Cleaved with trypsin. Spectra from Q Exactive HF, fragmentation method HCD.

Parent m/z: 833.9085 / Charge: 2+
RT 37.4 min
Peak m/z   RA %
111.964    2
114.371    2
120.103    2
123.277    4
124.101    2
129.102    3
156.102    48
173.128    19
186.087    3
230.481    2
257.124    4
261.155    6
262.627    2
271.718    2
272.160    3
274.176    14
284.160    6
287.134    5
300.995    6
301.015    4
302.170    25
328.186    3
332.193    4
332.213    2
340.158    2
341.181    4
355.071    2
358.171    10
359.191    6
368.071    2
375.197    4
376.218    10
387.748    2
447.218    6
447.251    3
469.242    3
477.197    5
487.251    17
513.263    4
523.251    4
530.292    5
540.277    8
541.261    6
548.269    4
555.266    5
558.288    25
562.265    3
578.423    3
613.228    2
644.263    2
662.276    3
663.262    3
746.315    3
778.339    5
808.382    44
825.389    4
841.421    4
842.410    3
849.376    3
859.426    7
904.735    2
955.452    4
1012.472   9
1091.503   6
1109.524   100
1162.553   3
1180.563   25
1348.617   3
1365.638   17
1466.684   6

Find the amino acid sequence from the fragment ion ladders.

The precursor is at m/z 833.9085, its charge is 2+, and its neutral mass is 1665.802 Da.

y ladder (C-terminus first), start = water + proton (19.018):
y2 261.155: +242.137 = maybe E + L/I, or K + N; order not shown
y3 332.193: +71.038 = A
y4 447.218: +115.025 = D
y5 548.269: +101.051 = T
y7 808.382: +260.113 = maybe L/I + M(+15.99), or P + Y; order not shown
y8 955.452: +147.070 = F
y9 1012.472: +57.020 = G
y10 1109.524: +97.052 = P
y11 1180.563: +71.039 = A
y13 1365.638: +185.075 = maybe A + N, or G + Q; order not shown
y14 1466.684: +101.046 = T
Subtract the last y ion from the whole peptide (MH+): 200.13 = maybe L/I + S, or T + V; order not shown

b series from the N-terminal end, starting value H+ (1.007):
b ion 302.170: +301.163 = a stretch that the mass alone does not identify
b ion 359.191: +57.021 = G
b ion 487.251: +128.060 = Q
b ion 558.288: +71.037 = A
b ion 859.426: +301.138 = a stretch that the mass alone does not identify

Reading, N- to C-terminus: [200.13]TGQAPGF[260.113]TDA[242.137] (unresolved stretches are given as masses).

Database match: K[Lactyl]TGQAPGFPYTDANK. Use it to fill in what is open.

The gap of 200.13 is K[Lactyl], calculated 200.116.
The gap of 260.113 is PY, calculated 260.116.
The gap of 242.137 is NK, calculated 242.138.
The whole peptide comes to 1665.800 Da, against 1665.802 measured.

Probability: 90%
Peak assignments: 129.102 -> y1-H2O; 173.128 -> a1; 186.087 -> internal GQ; 257.124 -> internal GQA; 261.155 -> y2; 274.176 -> a2; 284.160 -> b2-H2O; 287.134 -> internal TGQ; 302.170 -> b2; 332.193 -> y3; 341.181 -> b3-H2O; 358.171 -> internal TGQA; 359.191 -> b3; 447.218 -> y4; 469.242 -> b4-H2O; 477.197 -> internal PYTD; 487.251 -> b4; 530.292 -> a5; 540.277 -> b5-H2O; 541.261 -> b5-NH3; 548.269 -> y5; 555.266 -> y10++; 558.288 -> b5; 562.265 -> internal PGFPY; 662.276 -> internal PYTDAN; 808.382 -> y7; 825.389 -> precursor-NH3++; 841.421 -> b8-H2O; 842.410 -> b8-NH3; 859.426 -> b8; 955.452 -> y8; 1012.472 -> y9; 1109.524 -> y10; 1162.553 -> y11-H2O; 1180.563 -> y11; 1348.617 -> y13-NH3; 1365.638 -> y13; 1466.684 -> y14